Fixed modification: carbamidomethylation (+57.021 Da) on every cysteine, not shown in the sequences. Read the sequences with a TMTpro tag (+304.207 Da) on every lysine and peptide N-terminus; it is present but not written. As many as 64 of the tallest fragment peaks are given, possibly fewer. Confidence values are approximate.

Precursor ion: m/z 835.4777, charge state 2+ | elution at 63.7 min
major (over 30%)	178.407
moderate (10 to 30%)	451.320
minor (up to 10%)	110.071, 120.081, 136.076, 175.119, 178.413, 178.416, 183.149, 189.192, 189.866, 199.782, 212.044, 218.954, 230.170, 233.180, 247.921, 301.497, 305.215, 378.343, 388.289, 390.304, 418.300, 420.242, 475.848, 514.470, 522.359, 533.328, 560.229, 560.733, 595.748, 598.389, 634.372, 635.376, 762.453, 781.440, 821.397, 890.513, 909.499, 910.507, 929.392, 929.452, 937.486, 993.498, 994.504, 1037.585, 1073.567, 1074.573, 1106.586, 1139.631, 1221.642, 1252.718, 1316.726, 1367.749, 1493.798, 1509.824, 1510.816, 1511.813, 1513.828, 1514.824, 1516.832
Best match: DITFQYFK
Estimated probability: 90%
Mods: only the fixed ones
Elemental formula: C68[13C]14H122N12[15N]4O20
Intensity explained: 18%
Bonds covered: 7 of 7
From protein: Calcipressin-1 (RCAN1, P53805)
Precursor neutral mass: 1668.941 Da
Residues whose order the peaks leave open: none
Matched peaks:
120.081 imm(F)
136.076 imm(Y)
305.215 cleaved tag
420.242 b1
451.320 y1
533.328 b2
598.389 y2
634.372 b3
781.440 b4
909.499 b5
910.507 b5 13C

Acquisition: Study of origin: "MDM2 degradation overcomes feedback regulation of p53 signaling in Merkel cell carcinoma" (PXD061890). Sampled organism(s): Homo sapiens. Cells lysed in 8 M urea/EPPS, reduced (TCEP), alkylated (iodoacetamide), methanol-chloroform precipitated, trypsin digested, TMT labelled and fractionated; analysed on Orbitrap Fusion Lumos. Enzyme: trypsin. Acquisition: HCD on Orbitrap Fusion Lumos.